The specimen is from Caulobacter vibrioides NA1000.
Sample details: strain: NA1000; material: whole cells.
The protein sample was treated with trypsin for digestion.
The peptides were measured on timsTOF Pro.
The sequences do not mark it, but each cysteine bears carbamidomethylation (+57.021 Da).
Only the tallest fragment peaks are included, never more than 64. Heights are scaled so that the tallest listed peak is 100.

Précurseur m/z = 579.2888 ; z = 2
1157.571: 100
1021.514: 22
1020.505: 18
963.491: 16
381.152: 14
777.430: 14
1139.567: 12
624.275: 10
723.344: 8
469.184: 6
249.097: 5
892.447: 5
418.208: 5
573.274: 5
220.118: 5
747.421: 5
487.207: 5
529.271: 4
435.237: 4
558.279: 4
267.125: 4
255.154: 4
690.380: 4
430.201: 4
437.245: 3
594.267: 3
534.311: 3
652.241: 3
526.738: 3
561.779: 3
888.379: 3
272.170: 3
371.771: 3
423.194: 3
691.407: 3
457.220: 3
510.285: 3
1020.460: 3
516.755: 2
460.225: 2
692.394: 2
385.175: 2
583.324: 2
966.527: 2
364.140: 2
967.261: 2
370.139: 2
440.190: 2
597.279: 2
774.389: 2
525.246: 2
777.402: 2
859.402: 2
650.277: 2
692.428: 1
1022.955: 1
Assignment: HGADSGVVYPR (firm, 99%)
PTMs: none | Calculated monoisotopic mass: 1156.5625 Da | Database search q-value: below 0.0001 | Order not fixed by the main ion series: G6-V7, P10-R11
Peak assignments: y2 (272.170) | b4 (381.152) | y3-NH3 (418.208) | y3 (435.237) | y4 (534.311) | b7 (624.275) | y6 (690.380) | b8 (723.344) | y7 (777.430) | y8 (892.447) | y9 (963.491) | y10 (1020.505) | y10+i (1021.514) | precursor (1157.571)